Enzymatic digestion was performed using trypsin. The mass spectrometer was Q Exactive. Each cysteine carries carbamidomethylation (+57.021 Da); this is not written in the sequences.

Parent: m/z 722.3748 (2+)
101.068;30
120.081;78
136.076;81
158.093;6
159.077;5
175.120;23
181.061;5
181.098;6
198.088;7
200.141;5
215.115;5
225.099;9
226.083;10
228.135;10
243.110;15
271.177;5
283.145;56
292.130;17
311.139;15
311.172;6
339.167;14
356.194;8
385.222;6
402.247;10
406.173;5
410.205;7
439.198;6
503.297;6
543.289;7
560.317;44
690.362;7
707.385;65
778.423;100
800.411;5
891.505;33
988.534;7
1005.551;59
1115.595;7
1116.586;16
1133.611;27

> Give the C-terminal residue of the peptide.
The residue is arginine (R).

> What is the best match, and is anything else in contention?
1. FYQNLAFGTGGLR | 0.99

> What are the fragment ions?
y8 at 778.423 | imm Y at 136.076 | imm F at 120.081 | y7 at 707.385 | y10 at 1005.551 | a2 at 283.145 | y6 at 560.317 | y9 at 891.505 | y11 at 1133.611 | y1 at 175.120 | internal YQ at 292.130 | y11-NH3 at 1116.586 | b2 at 311.139 | internal QN at 243.110 | internal NL at 228.135 | y4 at 402.247 | internal QNL at 356.194 | y11-H2O at 1115.595 | y7-NH3 at 690.362 | y6-NH3 at 543.289 | b3 at 439.198 | y5 at 503.297 | y1-NH3 at 158.093 | y4-NH3 at 385.222 | internal YQN at 406.173 | internal GT at 159.077 | internal NL-CO at 200.141 | internal QN-CO at 215.115 | y2-NH3 at 271.177

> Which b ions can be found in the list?
b2 and b3.

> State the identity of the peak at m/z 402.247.
Peak at m/z 402.247, assigned y4: the last 4 residues (GGLR), charge 1+.